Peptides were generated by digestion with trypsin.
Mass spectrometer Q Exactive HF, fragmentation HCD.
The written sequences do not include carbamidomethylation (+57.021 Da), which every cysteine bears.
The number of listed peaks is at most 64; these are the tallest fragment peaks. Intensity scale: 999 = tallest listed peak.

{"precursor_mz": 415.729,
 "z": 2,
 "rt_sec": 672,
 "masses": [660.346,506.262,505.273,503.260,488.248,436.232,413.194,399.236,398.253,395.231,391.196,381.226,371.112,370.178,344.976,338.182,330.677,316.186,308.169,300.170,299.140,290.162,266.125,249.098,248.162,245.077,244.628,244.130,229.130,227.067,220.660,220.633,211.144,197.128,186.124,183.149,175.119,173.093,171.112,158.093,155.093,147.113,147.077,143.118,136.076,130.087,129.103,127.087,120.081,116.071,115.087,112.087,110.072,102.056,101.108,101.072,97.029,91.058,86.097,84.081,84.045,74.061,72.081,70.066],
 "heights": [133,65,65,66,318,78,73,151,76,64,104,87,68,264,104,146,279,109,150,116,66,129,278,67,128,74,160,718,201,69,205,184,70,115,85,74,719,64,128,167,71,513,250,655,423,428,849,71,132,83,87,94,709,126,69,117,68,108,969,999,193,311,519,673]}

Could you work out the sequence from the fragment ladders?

The neutral mass is 829.443 Da for the 2+ precursor at m/z 415.729.

Starting from water plus a proton (19.018), the y series reads from the C-terminus:
y1 147.113: +128.095 = K
y2 248.162: +101.049 = T
y3 395.231: +147.069 = F
y5 660.346: +265.115 = tentatively H + Q, order unknown
What is left from the last y ion to MH+: 170.10 = tentatively A + V, or G + L/I, order unknown

b ladder, starting at 1.007 for a proton, read from the N-terminus:
b2 171.112: +170.105 = tentatively A + V, or G + L/I, order unknown
b3 308.169: +137.057 = H
b4 436.232: +128.063 = Q
Last b ion to whole peptide (MH+, less water): 376.21 = a gap, not read here

These singly charged ions give only part of the sequence: [170.105 Da]HQFTK.

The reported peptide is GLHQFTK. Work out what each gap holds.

170.105: GL, 170.106 by calculation
The whole peptide comes to 829.445 Da, against 829.443 measured.

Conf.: secure
Interpreted peaks: 147.113 = y1, 248.162 = y2, 395.231 = y3, 660.346 = y5, 330.677 = y5^2, 171.112 = b2, 308.169 = b3, 436.232 = b4, 129.103 = y1-H2O, 130.087 = y1-NH3, 505.273 = y4-H2O, 506.262 = y4-NH3, 290.162 = b3-H2O, 143.118 = a2, 413.194 = internal HQF, 74.061 = imm(T), 84.045 = imm(Q-NH3), 84.081 = imm(K-NH3), 86.097 = imm(L/I), 101.072 = imm(Q), 101.108 = imm(K), 110.072 = imm(H), 120.081 = imm(F)